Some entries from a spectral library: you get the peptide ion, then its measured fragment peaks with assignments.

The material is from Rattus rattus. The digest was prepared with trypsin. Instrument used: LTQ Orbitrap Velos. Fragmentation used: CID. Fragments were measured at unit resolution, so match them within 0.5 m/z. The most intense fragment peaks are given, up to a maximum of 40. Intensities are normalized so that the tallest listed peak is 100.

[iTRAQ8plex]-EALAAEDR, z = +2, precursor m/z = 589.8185
175.18: 49 = y1 / 186.09: 13 / 201.17: 81 / 203.21: 28 / 205.23: 26 / 246.31: 13
273.25: 23 = y2-NH3 / 290.26: 73 = y2 / 406.46: 34 = a1 / 418.39: 16 / 433.48: 13 / 434.36: 100 = b1
435.38: 20 = b1 isotope / 444.23: 12 / 459.38: 13 / 490.23: 14 = y4 / 500.36: 13 / 502.30: 11
505.34: 35 = b2 / 506.37: 12 = b2 isotope / 561.34: 37 = y5 / 562.39: 18 = y5 isotope / 618.42: 39 = b3 / 674.43: 25 = y6
675.55: 11 = y6 isotope / 689.49: 32 = b4 / 690.55: 13 = b4 isotope / 745.46: 46 = y7 / 746.54: 25 = y7 isotope / 760.60: 17 = b5
806.70: 12 / 856.66: 11 / 874.57: 61 / 875.52: 34 / 889.65: 41 = b6 / 960.67: 23
961.63: 13 / 1020.53: 13 / 1034.66: 23 / 1036.81: 12
Conf.: 99%

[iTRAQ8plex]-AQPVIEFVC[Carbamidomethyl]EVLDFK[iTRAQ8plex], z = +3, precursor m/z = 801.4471
290.07: 9 / 376.33: 12 = b1 / 389.26: 18 / 451.40: 44 = y1 / 504.31: 32 = b2 / 545.39: 24 = b7²⁺
594.99: 49 = b8²⁺ / 598.42: 64 = y2 / 599.36: 11 = y2 isotope / 617.25: 8 / 629.40: 12 / 665.34: 8
675.06: 15 = b9²⁺ / 694.00: 24 / 695.43: 12 = y3-H2O / 700.52: 14 = b4 / 712.47: 8 / 713.46: 100 = y3
714.51: 18 = y3 isotope / 739.62: 65 = b10²⁺ / 813.61: 33 = b5 / 826.62: 60 = y4 / 827.62: 16 = y4 isotope / 845.90: 34 = b12²⁺
903.43: 16 = b13²⁺ / 925.73: 13 = y5 / 942.58: 38 = b6 / 943.71: 12 = b6 isotope / 974.63: 7 / 1049.91: 57
1050.86: 10 / 1089.65: 20 = b7 / 1090.78: 18 / 1091.85: 20 / 1092.63: 17 / 1093.28: 27
1188.65: 61 = b8 / 1189.75: 32 = b8 isotope / 1302.74: 10 / 1477.80: 8 = b10
Conf.: 99%

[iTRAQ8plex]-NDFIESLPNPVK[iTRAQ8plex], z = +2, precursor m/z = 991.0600
419.28: 14 = b1 / 451.33: 40 = y1 / 534.26: 57 = b2 / 647.47: 40 = y3 / 648.53: 11 = y3 isotope / 673.18: 19
681.40: 27 = b3 / 794.51: 25 = b4 / 795.52: 11 = b4 isotope / 854.51: 15 / 858.62: 100 = y5 / 859.63: 34 = y5 isotope
923.53: 44 = b5 / 924.59: 19 = b5 isotope / 946.74: 10 / 993.57: 9 = b6-NH3 / 1010.54: 17 = b6 / 1011.59: 9 = b6 isotope
1058.69: 22 = y7 / 1059.68: 13 = y7 isotope / 1095.65: 11 = a7 / 1105.64: 74 = b7-H2O / 1106.61: 37 = b7-H2O isotope / 1107.60: 11
1123.63: 46 = b7 / 1124.63: 24 = b7 isotope / 1187.71: 16 = y8 / 1300.77: 9 = y9 / 1308.91: 9 / 1334.60: 22 = b9
1335.62: 16 = b9 isotope / 1447.70: 27 / 1448.79: 14 / 1530.78: 19 = b11 / 1531.81: 15 = b11 isotope / 1676.84: 43
1677.81: 36 / 1678.80: 17 / 1762.84: 15 / 1763.82: 10
Conf.: 99%